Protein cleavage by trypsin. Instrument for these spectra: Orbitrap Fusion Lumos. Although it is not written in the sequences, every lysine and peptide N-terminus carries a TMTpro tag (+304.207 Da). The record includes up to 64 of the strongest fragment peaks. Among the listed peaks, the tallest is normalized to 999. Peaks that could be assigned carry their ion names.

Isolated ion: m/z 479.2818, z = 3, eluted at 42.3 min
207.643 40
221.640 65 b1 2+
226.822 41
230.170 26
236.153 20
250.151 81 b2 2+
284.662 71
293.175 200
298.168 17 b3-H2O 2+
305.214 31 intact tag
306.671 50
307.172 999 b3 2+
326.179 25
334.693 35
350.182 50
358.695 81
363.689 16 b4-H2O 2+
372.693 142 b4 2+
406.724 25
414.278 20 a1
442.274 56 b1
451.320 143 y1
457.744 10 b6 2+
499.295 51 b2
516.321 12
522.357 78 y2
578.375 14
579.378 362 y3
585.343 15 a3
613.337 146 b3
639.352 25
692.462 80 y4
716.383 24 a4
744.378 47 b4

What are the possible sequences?
#1 HGNMLGAK (99%)